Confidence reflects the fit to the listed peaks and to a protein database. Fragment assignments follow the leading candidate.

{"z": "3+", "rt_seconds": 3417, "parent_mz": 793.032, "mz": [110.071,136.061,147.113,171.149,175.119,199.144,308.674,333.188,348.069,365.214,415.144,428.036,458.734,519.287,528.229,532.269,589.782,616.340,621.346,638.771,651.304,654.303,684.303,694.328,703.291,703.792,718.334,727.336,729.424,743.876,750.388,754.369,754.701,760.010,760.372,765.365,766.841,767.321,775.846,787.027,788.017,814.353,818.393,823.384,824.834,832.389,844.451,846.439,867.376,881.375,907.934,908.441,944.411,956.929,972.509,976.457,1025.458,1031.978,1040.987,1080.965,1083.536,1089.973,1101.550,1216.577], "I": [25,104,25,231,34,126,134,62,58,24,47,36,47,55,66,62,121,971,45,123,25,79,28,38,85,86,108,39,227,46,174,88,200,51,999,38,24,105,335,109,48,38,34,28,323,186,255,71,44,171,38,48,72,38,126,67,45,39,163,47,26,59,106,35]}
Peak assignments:
  175.12 y1
  333.19 y3
  519.29 y5
  616.34 y6
  308.67 y6++
  729.42 y7
  365.21 y7++
  844.45 y8
  972.51 y9
  1101.55 y10
  1216.58 y11
  814.35 y14++
  956.93 y16++
  1025.46 y17++
  1089.97 y18++
  760.01 y19+++
  199.14 b2
  621.35 b5
  750.39 b6
  638.77 b10++
  703.29 b11++
  767.32 b12++
  824.83 b13++
  881.38 b14++
  1083.54 y10-H2O
  765.37 y14-H3PO4++
  907.93 y16-H3PO4++
  976.46 y17-H3PO4++
  1040.99 y18-H3PO4++
  1080.97 y18-H2O++
  458.73 b8-H3PO4++
  532.27 b9-H3PO4++
  589.78 b10-H3PO4++
  654.30 b11-H3PO4++
  718.33 b12-H3PO4++
  775.85 b13-H3PO4++
  832.39 b14-H3PO4++
  171.15 a2
  760.37 p-H3PO4+++
  787.03 p-H2O+++
  110.07 immonium H
  703.79 b11++ isotope
  908.44 y16-H3PO4++ isotope
Sequence: VVEHREPS(+79.97)FDEQDLPSVSAR [99%]
Molecular formula: C98H154N29O38P
Monoisotopic mass: 2376.0747 Da
Matched intensity: 84%
Protein match: Cell division protein ZipA (zipA, Q9I3I5)
Location: 62-81
Organism: Pseudomonas aeruginosa
Neutral mass: 2376.074 Da
Residues the ladder does not order: P7-F9, S16-V17, S18-A19

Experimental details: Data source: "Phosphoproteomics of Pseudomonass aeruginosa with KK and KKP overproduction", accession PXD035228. Taxon: Pseudomonas aeruginosa PAO1. Sample details: strain: PAO1; genotype: overexpression of pfkA-pfkB-pfpC (KKP) from pHERD20T; treatment: L-arabinose induction; medium: LB with ampicillin. enzyme=trypsin. Recorded with HCD fragmentation (instrument: Q Exactive HF).